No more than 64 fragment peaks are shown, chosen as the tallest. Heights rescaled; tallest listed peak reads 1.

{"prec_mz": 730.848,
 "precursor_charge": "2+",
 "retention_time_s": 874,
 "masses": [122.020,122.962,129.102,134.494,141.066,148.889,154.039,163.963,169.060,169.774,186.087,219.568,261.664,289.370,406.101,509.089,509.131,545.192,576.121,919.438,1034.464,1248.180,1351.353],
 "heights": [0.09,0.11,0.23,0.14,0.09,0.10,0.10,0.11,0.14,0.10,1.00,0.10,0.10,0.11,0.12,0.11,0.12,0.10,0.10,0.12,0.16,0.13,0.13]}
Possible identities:
1) ANIQDVEKDEDGK - 90%
Mods: none; Explained intensity: 46%; Bond coverage: 3 of 12; Taxon: Mus musculus; Stretches of unproven order: A1-N2, I3-Q4, V6-K13
Peak labels:
919.438,y_8
1034.464,y_9
186.087,b_2
129.102,y_1-H2O
169.060,b_2-NH3

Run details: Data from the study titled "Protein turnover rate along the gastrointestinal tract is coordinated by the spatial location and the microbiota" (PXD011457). Organism of origin: Mus musculus. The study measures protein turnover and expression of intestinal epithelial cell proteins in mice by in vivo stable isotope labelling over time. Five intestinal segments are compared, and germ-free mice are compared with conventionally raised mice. Sample details: fraction: SAX fraction pH 3. The proteins were cleaved with trypsin. Which fragmentation method? HCD.